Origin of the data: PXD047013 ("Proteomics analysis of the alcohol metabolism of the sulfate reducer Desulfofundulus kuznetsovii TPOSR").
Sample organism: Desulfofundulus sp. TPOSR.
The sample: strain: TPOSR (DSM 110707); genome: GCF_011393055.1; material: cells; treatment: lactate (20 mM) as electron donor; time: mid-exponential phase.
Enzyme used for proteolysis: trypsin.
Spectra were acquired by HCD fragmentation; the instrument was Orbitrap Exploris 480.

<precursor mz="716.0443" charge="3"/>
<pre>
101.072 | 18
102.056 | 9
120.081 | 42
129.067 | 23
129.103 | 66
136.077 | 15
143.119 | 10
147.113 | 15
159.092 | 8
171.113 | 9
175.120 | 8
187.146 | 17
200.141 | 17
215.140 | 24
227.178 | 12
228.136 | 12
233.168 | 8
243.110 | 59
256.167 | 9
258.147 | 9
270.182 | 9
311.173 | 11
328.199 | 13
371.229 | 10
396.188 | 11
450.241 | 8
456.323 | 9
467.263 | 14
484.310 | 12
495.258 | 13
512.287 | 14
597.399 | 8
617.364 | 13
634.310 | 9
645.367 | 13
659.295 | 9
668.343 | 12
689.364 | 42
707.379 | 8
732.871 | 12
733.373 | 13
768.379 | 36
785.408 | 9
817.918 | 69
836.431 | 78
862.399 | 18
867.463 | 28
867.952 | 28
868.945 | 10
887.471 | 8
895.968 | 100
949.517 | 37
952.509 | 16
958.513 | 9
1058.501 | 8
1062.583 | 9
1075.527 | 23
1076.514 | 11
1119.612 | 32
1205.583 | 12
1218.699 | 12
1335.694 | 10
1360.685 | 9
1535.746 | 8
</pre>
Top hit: no reliable match